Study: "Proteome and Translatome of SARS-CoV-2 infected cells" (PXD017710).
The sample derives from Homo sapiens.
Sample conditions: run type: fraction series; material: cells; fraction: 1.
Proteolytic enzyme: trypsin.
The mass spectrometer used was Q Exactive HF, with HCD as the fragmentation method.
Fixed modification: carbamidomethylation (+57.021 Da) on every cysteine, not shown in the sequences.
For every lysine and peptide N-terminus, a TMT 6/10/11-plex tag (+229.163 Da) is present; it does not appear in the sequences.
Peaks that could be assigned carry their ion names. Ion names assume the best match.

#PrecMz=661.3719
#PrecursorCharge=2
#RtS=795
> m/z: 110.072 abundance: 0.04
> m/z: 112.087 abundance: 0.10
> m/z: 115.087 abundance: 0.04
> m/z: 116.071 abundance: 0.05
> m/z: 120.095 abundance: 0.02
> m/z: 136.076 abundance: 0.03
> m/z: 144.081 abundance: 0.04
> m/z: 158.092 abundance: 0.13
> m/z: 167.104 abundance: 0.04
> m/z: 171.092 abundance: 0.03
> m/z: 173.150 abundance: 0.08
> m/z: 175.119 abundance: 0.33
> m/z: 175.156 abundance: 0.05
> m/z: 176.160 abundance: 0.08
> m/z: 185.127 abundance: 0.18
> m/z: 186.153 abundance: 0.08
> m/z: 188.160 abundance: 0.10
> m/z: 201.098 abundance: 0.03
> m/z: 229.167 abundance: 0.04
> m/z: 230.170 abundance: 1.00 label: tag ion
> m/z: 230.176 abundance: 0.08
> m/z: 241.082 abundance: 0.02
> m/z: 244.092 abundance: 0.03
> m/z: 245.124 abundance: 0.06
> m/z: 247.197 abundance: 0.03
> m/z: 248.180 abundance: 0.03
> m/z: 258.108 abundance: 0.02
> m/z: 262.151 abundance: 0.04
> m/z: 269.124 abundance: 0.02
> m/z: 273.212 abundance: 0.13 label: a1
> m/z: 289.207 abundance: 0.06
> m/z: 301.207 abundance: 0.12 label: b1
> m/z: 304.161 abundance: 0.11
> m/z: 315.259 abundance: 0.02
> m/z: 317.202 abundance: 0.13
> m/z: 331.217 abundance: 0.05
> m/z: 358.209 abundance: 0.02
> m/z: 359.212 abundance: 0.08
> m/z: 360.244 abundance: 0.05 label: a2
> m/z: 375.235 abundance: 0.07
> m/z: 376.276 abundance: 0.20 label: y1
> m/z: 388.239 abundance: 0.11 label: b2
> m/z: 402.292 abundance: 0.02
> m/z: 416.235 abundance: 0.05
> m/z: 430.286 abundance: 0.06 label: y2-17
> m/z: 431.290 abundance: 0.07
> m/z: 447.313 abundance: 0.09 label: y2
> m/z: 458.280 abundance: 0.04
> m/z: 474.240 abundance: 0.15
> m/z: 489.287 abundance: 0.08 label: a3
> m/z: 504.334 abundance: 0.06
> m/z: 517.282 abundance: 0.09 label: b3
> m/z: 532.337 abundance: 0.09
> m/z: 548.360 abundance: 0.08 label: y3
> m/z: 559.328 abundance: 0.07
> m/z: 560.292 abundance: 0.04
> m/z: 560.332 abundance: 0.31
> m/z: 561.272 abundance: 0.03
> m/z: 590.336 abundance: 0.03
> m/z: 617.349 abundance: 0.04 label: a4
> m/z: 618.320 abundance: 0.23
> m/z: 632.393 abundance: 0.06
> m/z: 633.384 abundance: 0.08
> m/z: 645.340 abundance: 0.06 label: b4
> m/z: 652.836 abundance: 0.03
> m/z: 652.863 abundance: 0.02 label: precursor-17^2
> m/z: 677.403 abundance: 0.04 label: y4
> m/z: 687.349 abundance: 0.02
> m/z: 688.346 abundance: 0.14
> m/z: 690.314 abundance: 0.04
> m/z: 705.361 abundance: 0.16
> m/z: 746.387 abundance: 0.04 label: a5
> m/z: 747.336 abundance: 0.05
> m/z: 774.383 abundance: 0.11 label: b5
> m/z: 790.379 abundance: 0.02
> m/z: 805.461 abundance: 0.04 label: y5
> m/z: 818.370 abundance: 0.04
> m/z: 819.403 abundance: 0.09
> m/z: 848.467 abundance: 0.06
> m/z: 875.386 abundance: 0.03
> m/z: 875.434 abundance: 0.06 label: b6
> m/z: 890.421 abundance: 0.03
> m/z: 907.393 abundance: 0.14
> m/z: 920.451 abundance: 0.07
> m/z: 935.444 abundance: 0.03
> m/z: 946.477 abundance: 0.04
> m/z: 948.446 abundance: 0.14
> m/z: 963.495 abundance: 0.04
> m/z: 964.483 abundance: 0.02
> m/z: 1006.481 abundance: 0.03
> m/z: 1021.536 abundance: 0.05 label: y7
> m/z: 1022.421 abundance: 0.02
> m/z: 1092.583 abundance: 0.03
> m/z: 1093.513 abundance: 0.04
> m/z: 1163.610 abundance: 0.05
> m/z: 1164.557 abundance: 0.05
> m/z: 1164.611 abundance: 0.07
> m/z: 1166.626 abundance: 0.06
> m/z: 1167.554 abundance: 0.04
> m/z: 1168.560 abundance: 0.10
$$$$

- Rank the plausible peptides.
  ASEQETAK (confidence 99%)

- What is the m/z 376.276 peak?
  m/z 376.276: y1, the last residue (K), charge 1+.

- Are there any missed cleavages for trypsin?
  It has none.